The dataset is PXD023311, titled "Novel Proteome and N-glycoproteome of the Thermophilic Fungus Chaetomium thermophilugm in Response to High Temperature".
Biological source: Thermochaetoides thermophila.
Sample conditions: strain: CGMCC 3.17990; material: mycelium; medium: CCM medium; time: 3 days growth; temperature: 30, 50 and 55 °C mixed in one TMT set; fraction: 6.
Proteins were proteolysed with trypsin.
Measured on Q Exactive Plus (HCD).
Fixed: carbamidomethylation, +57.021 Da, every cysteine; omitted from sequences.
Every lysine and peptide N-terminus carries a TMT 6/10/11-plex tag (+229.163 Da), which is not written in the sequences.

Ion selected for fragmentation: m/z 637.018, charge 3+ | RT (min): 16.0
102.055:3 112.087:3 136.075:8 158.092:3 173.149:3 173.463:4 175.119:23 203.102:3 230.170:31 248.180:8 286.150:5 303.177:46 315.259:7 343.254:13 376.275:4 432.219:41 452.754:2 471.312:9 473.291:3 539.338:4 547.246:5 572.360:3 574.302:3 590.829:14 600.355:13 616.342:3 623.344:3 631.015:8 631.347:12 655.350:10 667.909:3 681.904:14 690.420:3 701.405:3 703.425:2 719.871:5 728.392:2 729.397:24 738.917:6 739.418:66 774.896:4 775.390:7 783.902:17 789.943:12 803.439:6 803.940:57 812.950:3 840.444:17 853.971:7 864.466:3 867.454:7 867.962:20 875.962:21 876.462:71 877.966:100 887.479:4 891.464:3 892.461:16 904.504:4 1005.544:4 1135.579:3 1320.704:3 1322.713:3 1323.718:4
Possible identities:
#1 LQEEYIKDEQR, probability 0.99
Formula: C78[13C]8H139N19[15N]2O27; Monoisotopic mass: 1908.0358 Da; From protein: 26S proteasome regulatory subunit 6B homolog (CTHT_0016320, G0S283); Position in protein: 55-65; Species: Chaetomium thermophilum; Measured neutral mass: 1908.032 Da
Explained peaks:
102.055,E immonium
112.087,R-NH3 immonium
136.075,Y immonium
158.092,y1-NH3
175.119,y1
230.170,whole tag
286.150,y2-NH3
303.177,y2
315.259,a1
343.254,b1
432.219,y3
452.754,y5 2+
471.312,b2
473.291,internal KD
547.246,y4
572.360,a3
590.829,y7 2+
600.355,b3
631.015,precursor-H2O 3+
631.347,precursor-NH3 3+
655.350,y8 2+
681.904,b7 2+
701.405,a4
719.871,y9 2+
729.397,b4
739.418,b8 2+
774.896,y10-H2O 2+
775.390,y10-NH3 2+
783.902,y10 2+
803.940,b9 2+
864.466,a5
867.962,b10 2+
887.479,y5-NH3
892.461,b5
904.504,y5
1005.544,b6